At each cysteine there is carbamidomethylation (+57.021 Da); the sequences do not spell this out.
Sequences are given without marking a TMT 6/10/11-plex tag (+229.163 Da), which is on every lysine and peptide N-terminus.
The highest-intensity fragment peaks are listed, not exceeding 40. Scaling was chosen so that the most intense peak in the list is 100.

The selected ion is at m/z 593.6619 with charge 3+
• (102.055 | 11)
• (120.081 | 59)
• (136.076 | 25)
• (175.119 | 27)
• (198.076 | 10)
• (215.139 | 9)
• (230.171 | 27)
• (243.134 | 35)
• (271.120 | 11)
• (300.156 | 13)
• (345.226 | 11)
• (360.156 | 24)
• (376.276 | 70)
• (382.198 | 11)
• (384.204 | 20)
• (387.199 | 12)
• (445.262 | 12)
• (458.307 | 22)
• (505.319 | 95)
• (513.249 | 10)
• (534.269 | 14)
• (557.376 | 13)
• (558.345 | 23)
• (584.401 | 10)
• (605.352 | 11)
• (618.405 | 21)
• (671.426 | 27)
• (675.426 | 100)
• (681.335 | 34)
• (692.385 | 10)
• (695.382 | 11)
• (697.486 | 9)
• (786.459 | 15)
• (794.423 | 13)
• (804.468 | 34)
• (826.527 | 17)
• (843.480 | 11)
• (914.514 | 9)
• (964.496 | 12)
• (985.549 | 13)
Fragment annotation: 175.12 -> y1 +R, 387.20 -> y3 +PD, 534.27 -> y4 +F, 681.34 -> y5 +F, 794.42 -> y6 +I, 445.26 -> b2 +NT, 558.35 -> b3 +L, 671.43 -> b4 +L, 786.46 -> b5 +N[Deamidated], 843.48 -> b6 +G, 914.51 -> b7 +A, 985.55 -> b8 +A, 360.16 -> int. FPD, 120.08 -> F immonium, 230.17 -> cleaved tag
Best hit: NTLLN[Deamidated]GAAIFFPDR [confident, 99%]
Theoretical neutral mass: 1777.9566 Da
Share of listed intensity explained: 35%
Bond coverage: 11 of 13
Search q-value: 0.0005
Residues whose order the peaks leave open: N1-T2, P12-D13

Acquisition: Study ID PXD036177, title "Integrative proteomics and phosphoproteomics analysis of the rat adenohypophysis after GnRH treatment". The sample was sourced from Rattus norvegicus. Sample details: material: adenohypophysis; multiplexed conditions: negative control and GnRH (gonadorelin) treated. Digestion enzyme: trypsin. Instrument = Q Exactive HF; fragmentation = HCD.